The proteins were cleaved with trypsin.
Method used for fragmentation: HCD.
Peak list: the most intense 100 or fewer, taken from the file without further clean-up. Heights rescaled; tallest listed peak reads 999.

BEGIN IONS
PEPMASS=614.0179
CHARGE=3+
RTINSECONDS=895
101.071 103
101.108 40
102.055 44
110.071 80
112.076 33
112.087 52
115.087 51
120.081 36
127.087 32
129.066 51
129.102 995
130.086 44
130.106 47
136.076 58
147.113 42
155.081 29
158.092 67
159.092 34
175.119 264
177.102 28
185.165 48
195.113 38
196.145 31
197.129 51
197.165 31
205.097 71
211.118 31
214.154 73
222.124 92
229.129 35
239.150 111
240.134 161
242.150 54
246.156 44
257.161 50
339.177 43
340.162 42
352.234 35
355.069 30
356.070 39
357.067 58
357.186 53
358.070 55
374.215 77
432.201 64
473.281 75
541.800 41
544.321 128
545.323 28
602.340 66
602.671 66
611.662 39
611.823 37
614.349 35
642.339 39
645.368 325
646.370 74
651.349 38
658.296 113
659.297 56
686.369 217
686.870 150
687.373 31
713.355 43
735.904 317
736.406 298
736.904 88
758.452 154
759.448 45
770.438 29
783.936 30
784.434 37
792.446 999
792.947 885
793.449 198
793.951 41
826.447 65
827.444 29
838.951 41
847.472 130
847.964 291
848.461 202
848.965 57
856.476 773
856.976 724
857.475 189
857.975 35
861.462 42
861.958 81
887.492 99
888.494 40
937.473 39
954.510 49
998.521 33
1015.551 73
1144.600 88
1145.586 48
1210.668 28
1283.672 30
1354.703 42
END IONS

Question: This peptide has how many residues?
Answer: A total of 16 residues.

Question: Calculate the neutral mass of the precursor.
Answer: Neutral mass = 3 × (m/z − 1.00728) = 1839.032 Da.

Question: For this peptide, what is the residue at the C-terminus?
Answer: Arginine (R)

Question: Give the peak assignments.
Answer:
m/z 175.119: y1 +R
m/z 246.156: y2 +A
m/z 374.215: y3 +Q
m/z 473.281: y4 +V
m/z 544.321: y5 +A
m/z 645.368: y6 +T
m/z 758.452: y7 +I
m/z 887.492: y8 +E
m/z 1015.551: y9 +Q
m/z 1144.600: y10 +E
m/z 686.369: y12^2+ +AR
m/z 735.904: y13^2+ +V
m/z 792.446: y14^2+ +L
m/z 856.476: y15^2+ +Q
m/z 257.161: b2 +KQ
m/z 541.800: b9^2+
m/z 158.092: y1-NH3
m/z 229.129: y2-NH3
m/z 357.186: y3-NH3
m/z 998.521: y9-NH3
m/z 1283.672: y11-NH3
m/z 642.339: y11-NH3^2+
m/z 1354.703: y12-NH3
m/z 783.936: y14-NH3^2+
m/z 847.472: y15-H2O^2+
m/z 847.964: y15-NH3^2+
m/z 239.150: b2-H2O
m/z 240.134: b2-NH3
m/z 120.081: b2-H2O^2+
m/z 352.234: b3-H2O
m/z 101.108: a1
m/z 214.154: internal QL-CO
m/z 242.150: internal QL
m/z 101.071: immonium Q
m/z 102.055: immonium E
m/z 112.087: immonium R-NH3
m/z 545.323: y5 M+1
m/z 646.370: y6 M+1
m/z 686.870: y12^2+ M+1
m/z 687.373: y12^2+ M+2
m/z 736.406: y13^2+ M+1
m/z 736.904: y13^2+ M+2
m/z 759.448: y7 M+1
m/z 784.434: y14-NH3^2+ M+1
m/z 792.947: y14^2+ M+1
m/z 793.449: y14^2+ M+2
m/z 793.951: y14^2+ M+3
m/z 848.461: y15-NH3^2+ M+1
m/z 848.965: y15-NH3^2+ M+2
m/z 856.976: y15^2+ M+1
m/z 857.475: y15^2+ M+2
m/z 857.975: y15^2+ M+3
m/z 888.494: y8 M+1

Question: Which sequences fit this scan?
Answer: KQLVAREQEITAVQAR
Confidence: 0.99